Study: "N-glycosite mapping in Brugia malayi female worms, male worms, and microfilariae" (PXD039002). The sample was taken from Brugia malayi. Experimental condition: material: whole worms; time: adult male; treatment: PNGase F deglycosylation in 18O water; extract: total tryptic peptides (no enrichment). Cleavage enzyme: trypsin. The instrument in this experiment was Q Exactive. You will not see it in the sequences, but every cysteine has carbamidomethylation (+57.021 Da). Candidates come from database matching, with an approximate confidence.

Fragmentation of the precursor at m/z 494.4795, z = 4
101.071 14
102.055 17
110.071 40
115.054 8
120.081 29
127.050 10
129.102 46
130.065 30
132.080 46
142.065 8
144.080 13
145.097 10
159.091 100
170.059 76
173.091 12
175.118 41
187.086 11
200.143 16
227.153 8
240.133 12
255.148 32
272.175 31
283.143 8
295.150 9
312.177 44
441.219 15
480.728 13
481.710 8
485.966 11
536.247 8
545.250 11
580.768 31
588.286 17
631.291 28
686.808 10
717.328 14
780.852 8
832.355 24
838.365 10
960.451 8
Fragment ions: 175.12 [y1], 312.18 [y2], 441.22 [y3], 588.29 [y4], 717.33 [y5], 832.36 [y6], 960.45 [y7], 480.73 [y7^2], 545.25 [y8^2], 580.77 [y9^2], 631.29 [y10^2], 780.85 [y13^2], 838.37 [y14^2], 295.15 [y2-NH3], 536.25 [y8-H2O^2], 686.81 [y11-NH3^2], 272.18 [a2], 145.10 [int. TA-CO], 173.09 [int. TA], 101.07 [Q immonium], 102.06 [E immonium], 110.07 [H immonium], 120.08 [F immonium], 159.09 [W immonium]
Possible identities: {"WLDGNQTAEKDEFEHR": "high"}
Modified residues: none | Calculated monoisotopic mass: 1973.8868 Da | Precursor error: +1.1 ppm | Cleavages seen: 12 of 15 | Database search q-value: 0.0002 | Observed mass: 1973.889 Da